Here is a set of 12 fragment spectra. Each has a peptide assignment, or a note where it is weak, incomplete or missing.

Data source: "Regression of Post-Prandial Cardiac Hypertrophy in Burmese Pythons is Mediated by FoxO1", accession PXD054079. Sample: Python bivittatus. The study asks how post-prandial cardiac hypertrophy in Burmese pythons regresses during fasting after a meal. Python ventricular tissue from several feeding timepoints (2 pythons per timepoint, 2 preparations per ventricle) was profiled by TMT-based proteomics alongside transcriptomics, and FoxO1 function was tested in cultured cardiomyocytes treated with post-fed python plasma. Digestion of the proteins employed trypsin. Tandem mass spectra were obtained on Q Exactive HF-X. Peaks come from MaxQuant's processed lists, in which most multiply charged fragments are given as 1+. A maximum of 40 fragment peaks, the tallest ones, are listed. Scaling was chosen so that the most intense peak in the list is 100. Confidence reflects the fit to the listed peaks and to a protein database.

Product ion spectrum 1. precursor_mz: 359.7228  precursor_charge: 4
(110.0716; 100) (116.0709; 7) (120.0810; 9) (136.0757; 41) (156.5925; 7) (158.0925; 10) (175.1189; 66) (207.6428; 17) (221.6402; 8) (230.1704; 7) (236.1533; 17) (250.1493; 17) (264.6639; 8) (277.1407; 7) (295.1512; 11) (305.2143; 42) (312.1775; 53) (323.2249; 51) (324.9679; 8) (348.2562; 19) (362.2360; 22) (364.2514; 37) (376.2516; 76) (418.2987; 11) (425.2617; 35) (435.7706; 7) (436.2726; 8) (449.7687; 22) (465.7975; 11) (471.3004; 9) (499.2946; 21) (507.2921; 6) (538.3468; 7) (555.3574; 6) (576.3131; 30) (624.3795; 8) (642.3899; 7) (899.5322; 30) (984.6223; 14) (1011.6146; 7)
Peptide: no confident match
Precursor neutral mass: 1434.862 Da

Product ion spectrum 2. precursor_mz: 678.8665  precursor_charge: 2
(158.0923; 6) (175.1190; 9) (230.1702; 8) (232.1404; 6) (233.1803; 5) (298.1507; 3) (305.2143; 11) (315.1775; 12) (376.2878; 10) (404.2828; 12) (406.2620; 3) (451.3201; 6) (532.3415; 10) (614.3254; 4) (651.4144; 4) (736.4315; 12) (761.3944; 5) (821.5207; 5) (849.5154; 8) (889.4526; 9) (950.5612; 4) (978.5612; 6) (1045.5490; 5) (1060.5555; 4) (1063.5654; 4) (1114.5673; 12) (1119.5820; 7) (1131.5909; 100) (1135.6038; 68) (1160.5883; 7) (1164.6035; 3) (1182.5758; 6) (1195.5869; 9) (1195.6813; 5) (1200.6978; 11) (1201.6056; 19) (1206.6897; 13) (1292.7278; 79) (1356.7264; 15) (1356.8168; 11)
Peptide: (+304.21)-VQFGIEM(+15.99)GR (98%)
Bond coverage: 7 of 8; Source protein: Pyruvate kinase (PKLR, A0A9F3QSP1); Species: Python bivittatus; Precursor neutral mass: 1355.718 Da
Annotated peaks: {"y1-NH3": 158.0923, "y1": 175.1190, "y2": 232.1404, "cleaved tag": 305.2143, "y3-CH4SO": 315.1775, "a1": 376.2878, "b1": 404.2828, "b2": 532.3415, "y6-CH4SO": 614.3254, "a3": 651.4144, "b4": 736.4315, "y7-CH4SO": 761.3944, "a5": 821.5207, "b5": 849.5154, "y8-CH4SO": 889.4526, "a6": 950.5612, "b6": 978.5612, "b8-H2O": 1164.6035, "p": 1356.7264}

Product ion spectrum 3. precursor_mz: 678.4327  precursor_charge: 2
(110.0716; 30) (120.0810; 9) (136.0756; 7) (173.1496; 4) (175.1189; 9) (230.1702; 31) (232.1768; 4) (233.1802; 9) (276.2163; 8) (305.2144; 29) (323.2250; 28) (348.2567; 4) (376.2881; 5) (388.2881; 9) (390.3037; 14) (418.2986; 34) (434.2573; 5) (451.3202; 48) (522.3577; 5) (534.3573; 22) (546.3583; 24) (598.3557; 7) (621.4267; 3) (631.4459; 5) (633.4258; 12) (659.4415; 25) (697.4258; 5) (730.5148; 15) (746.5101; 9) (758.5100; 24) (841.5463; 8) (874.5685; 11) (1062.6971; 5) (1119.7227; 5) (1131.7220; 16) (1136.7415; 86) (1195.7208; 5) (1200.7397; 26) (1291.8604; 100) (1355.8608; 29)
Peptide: (+304.21)-LGM(+15.99)IVAK(+304.21) (85%)
Bond coverage: 4 of 6; Source protein: Reticulocalbin-3 (CALU, A0A9F3QTQ2); Species: Python bivittatus; Precursor neutral mass: 1354.851 Da
Annotated peaks: {"cleaved tag": 305.2144, "a1": 390.3037, "b1": 418.2986, "y1": 451.3202, "y2": 522.3577, "y3": 621.4267, "b6-CH4SO": 841.5463, "y6-CH4SO": 874.5685, "p": 1355.8608}

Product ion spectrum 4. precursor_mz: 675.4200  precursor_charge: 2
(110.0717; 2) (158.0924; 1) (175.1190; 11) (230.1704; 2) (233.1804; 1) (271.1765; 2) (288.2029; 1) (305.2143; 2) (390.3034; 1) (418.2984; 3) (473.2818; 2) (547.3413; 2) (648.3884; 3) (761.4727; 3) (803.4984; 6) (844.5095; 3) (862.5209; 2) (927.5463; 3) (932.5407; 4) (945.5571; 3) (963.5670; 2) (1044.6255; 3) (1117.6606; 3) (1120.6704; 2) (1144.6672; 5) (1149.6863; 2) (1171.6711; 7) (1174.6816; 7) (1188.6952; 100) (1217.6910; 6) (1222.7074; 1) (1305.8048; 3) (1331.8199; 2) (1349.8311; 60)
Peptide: (+304.21)-LETLTTVLR (99%)
Bond coverage: 8 of 8; Source protein: Apolipoprotein A-I (APOA1, A0A9F3QWE1); Species: Python bivittatus; Precursor neutral mass: 1348.825 Da
Annotated peaks: {"y1-NH3": 158.0924, "y1": 175.1190, "y2-NH3": 271.1765, "y2": 288.2029, "cleaved tag": 305.2143, "a1": 390.3034, "b1": 418.2984, "b2": 547.3413, "b3": 648.3884, "b4": 761.4727, "y7": 803.4984, "b5-H2O": 844.5095, "b5": 862.5209, "y8": 932.5407, "b6-H2O": 945.5571, "b6": 963.5670, "b7-H2O": 1044.6255, "p": 1349.8311}

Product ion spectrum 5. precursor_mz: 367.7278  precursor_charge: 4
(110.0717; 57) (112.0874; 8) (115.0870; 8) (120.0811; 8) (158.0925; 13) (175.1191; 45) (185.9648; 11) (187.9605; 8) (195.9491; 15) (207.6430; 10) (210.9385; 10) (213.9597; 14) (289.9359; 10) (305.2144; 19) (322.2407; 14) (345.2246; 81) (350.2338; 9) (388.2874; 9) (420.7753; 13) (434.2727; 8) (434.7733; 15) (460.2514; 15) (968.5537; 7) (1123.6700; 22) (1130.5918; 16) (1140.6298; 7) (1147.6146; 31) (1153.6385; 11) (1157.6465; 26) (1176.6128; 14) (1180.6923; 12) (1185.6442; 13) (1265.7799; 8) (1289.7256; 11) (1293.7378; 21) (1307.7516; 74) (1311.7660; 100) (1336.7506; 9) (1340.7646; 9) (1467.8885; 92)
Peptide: (+304.21)-RDK(+304.21)DGIR (90%)
Bond coverage: 4 of 6; Source protein: Titin (TTN, A0A9F5I8Y1); Species: Python bivittatus; Precursor neutral mass: 1466.882 Da
Annotated peaks: {"immonium R-NH3": 112.0874, "y1-NH3": 158.0925, "y1": 175.1191, "cleaved tag": 305.2144, "y3": 345.2246, "y4": 460.2514, "b4": 1123.6700, "b5": 1180.6923, "p": 1467.8885}

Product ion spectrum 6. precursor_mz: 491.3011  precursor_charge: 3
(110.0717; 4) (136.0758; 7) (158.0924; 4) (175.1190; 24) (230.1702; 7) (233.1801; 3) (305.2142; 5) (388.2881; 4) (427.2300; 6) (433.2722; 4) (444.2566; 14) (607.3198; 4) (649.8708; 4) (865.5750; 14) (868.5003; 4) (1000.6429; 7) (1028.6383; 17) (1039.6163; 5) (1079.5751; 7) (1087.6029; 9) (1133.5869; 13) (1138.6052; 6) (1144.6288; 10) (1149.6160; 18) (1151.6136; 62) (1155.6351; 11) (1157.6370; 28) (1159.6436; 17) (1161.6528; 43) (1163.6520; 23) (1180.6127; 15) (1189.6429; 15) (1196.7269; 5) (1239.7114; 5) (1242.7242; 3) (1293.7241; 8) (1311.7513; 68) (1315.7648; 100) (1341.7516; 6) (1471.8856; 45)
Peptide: (+304.21)-QK(+304.21)YPATR (95%)
Bond coverage: 5 of 6; Source protein: 39S ribosomal protein L1, mitochondrial (MRPL1, A0A9F2WFX6); Species: Python bivittatus; Precursor neutral mass: 1470.881 Da
Annotated peaks: {"immonium Y": 136.0758, "y1-NH3": 158.0924, "y1": 175.1190, "cleaved tag": 305.2142, "y4-NH3": 427.2300, "b1": 433.2722, "y4": 444.2566, "y5": 607.3198, "b2": 865.5750, "a3": 1000.6429, "b3": 1028.6383, "y6": 1039.6163, "b5": 1196.7269, "p": 1471.8856}

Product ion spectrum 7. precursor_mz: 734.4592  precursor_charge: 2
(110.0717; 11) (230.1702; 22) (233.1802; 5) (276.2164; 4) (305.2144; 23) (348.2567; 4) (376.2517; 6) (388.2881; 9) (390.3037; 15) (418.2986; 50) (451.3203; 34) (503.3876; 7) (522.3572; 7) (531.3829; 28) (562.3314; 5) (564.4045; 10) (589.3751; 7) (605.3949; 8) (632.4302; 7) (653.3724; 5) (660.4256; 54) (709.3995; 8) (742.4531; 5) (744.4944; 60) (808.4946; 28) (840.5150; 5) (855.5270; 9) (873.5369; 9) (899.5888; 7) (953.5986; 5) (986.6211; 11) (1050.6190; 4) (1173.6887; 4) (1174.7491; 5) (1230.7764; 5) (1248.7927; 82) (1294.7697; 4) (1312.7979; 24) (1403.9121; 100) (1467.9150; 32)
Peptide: (+304.21)-LIEPM(+15.99)IK(+304.21) (90%)
Bond coverage: 5 of 6; Source protein: NADH-ubiquinone oxidoreductase 75 kDa subunit, mitochondrial (NDUFS1, A0A9F2R522); Species: Python bivittatus; Precursor neutral mass: 1466.904 Da
Annotated peaks: {"cleaved tag": 305.2144, "a1": 390.3037, "b1": 418.2986, "y1": 451.3203, "a2": 503.3876, "b2": 531.3829, "y2": 564.4045, "a3": 632.4302, "b3": 660.4256, "y4-CH4SO": 744.4944, "y4": 808.4946, "b5-CH4SO": 840.5150, "y5-CH4SO": 873.5369, "b6-CH4SO": 953.5986, "y6-CH4SO": 986.6211, "y6": 1050.6190, "p": 1467.9150}

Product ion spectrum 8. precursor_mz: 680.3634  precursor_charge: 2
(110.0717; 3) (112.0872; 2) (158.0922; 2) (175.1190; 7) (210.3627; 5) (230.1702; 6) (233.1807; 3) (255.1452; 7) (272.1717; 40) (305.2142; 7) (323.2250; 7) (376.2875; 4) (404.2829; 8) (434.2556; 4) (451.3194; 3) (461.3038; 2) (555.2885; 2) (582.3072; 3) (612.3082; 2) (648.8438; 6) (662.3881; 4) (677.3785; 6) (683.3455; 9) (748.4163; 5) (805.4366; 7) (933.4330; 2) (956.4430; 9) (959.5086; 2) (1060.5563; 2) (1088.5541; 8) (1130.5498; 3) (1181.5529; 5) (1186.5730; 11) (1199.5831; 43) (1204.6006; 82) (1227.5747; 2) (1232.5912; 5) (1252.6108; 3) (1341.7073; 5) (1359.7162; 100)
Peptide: (+304.21)-VGSEAGPGEPR (99%)
Bond coverage: 8 of 10; Source protein: Protein Shroom4 isoform X1 (SHROOM4, A0A9F5N0C7); Species: Python bivittatus; Precursor neutral mass: 1358.712 Da
Annotated peaks: {"immonium R-NH3": 112.0872, "y1-NH3": 158.0922, "y1": 175.1190, "y2-NH3": 255.1452, "y2": 272.1717, "cleaved tag": 305.2142, "a1": 376.2875, "b1": 404.2829, "b2": 461.3038, "y5": 555.2885, "y6": 612.3082, "b4": 677.3785, "y7": 683.3455, "b5": 748.4163, "b6": 805.4366, "y10": 956.4430, "b8": 959.5086, "a9": 1060.5563, "b9": 1088.5541, "p": 1359.7162}

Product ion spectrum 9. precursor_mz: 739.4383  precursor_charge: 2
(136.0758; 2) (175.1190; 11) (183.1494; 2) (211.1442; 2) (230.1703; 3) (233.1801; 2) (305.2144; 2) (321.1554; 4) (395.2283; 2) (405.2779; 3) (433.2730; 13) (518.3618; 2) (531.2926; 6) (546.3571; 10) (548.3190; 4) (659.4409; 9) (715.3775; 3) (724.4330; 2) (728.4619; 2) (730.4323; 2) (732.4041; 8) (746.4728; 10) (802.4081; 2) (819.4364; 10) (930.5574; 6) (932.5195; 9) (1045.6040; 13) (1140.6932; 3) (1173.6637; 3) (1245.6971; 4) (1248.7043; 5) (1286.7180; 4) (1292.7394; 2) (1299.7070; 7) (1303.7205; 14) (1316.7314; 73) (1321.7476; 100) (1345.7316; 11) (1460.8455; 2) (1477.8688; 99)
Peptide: (+304.21)-QLLSPSPLYR (99%)
Bond coverage: 7 of 9; Source protein: Heat shock protein beta-7-like isoform X1 (LOC103062095, A0A9F5MX99); Species: Python bivittatus; Precursor neutral mass: 1476.862 Da
Annotated peaks: {"immonium Y": 136.0758, "y1": 175.1190, "cleaved tag": 305.2144, "y2-NH3": 321.1554, "internal PSPL": 395.2283, "a1": 405.2779, "b1": 433.2730, "a2": 518.3618, "y4-NH3": 531.2926, "b2": 546.3571, "y4": 548.3190, "b3": 659.4409, "y6-NH3": 715.3775, "b4-H2O": 728.4619, "p-H2O²⁺": 730.4323, "y6": 732.4041, "b4": 746.4728, "y7-NH3": 802.4081, "y7": 819.4364, "b6": 930.5574, "y8": 932.5195, "y9": 1045.6040, "b8": 1140.6932, "p": 1477.8688}

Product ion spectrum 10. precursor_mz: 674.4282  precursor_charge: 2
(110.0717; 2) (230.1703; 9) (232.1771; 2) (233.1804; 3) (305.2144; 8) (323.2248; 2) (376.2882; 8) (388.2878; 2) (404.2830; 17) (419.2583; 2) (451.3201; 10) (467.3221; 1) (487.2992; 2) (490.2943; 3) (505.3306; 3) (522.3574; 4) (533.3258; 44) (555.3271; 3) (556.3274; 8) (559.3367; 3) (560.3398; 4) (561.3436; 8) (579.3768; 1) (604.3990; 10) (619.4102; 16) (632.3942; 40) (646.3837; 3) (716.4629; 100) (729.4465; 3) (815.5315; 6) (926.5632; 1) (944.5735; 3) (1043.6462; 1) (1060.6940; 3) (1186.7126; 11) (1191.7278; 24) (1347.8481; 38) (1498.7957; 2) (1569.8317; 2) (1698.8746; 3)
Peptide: (+304.21)-VEVPPAK(+304.21) (98%)
Bond coverage: 6 of 6; Source protein: Titin (TTN, A0A9F5I8Y1); Species: Python bivittatus; Precursor neutral mass: 1346.842 Da
Annotated peaks: {"cleaved tag": 305.2144, "a1": 376.2882, "b1": 404.2830, "y1": 451.3201, "a2": 505.3306, "y2": 522.3574, "b2": 533.3258, "a3": 604.3990, "y3": 619.4102, "b3": 632.3942, "y4": 716.4629, "b4": 729.4465, "y5": 815.5315, "y6-H2O": 926.5632, "y6": 944.5735, "p": 1347.8481}

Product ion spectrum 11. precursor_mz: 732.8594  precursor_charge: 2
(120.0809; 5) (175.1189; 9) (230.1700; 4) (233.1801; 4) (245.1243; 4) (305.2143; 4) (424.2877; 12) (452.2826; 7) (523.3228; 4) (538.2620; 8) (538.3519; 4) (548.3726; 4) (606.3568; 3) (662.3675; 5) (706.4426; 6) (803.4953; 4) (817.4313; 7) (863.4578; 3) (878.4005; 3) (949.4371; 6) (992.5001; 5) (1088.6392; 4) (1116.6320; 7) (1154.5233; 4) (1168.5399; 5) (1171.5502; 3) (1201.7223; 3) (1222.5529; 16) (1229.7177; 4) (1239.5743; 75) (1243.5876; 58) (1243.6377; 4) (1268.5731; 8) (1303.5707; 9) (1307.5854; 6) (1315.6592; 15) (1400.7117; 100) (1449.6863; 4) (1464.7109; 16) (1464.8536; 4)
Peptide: (+304.21)-FAM(+15.99)QEEFSR (90%)
Bond coverage: 4 of 8; Source protein: Protein disulfide-isomerase (PDIA3, A0A9F5MXB5); Species: Python bivittatus; Precursor neutral mass: 1463.704 Da
Annotated peaks: {"immonium F": 120.0809, "y1": 175.1189, "y2-NH3": 245.1243, "cleaved tag": 305.2143, "a1": 424.2877, "b1": 452.2826, "b2": 523.3228, "y4": 538.2620, "b3-CH4SO": 606.3568, "b5-CH4SO": 863.4578, "y7-CH4SO": 878.4005, "y8-CH4SO": 949.4371, "b6-CH4SO": 992.5001, "p": 1464.7109}

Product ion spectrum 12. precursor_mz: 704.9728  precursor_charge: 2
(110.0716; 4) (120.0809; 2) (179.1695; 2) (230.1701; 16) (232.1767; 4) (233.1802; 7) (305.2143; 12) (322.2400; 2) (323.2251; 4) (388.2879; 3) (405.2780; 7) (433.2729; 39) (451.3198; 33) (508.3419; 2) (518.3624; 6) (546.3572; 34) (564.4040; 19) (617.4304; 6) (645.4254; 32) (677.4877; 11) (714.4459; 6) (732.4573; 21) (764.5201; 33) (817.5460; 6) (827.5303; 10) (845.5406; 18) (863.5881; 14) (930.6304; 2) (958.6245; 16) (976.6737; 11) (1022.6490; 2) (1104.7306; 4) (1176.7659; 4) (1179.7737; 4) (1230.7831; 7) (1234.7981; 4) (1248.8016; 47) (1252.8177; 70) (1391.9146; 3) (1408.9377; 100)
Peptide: (+304.21)-QLVSLLK(+304.21) (98%)
Bond coverage: 6 of 6; Source protein: Epsin-2 isoform X1 (EPN2, A0A9F2KUU9); Species: Python bivittatus; Precursor neutral mass: 1407.931 Da
Annotated peaks: {"cleaved tag": 305.2143, "a1": 405.2780, "b1": 433.2729, "y1": 451.3198, "a2": 518.3624, "b2": 546.3572, "y2": 564.4040, "a3": 617.4304, "b3": 645.4254, "y3": 677.4877, "b4-H2O": 714.4459, "b4": 732.4573, "y4": 764.5201, "a5": 817.5460, "b5-H2O": 827.5303, "b5": 845.5406, "y5": 863.5881, "a6": 930.6304, "b6": 958.6245, "y6": 976.6737, "p": 1408.9377}